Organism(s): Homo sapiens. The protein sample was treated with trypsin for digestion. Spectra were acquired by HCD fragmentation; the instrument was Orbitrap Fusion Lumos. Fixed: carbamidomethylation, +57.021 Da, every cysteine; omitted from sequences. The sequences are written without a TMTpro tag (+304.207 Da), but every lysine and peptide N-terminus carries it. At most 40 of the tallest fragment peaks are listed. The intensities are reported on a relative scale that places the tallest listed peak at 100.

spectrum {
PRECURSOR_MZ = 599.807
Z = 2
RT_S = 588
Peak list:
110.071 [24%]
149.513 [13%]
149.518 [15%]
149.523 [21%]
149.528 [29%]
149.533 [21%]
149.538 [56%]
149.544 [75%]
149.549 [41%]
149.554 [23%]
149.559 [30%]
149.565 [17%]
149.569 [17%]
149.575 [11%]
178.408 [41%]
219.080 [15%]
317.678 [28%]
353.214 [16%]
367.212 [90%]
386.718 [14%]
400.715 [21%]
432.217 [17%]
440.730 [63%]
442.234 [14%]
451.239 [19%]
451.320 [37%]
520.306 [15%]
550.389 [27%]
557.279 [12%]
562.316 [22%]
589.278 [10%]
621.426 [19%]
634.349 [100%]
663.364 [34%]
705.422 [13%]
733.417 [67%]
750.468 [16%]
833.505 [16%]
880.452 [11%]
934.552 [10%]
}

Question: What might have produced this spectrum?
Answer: SQNVM[Oxidation]AAAS
Est. probability: 99%
Not ruled out: nothing close

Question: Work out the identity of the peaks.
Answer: b3 at 634.349; b4 at 733.417; b2 at 520.306; a4 at 705.422; b5 at 880.452

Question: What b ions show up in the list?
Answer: b2, b3, b4 and b5.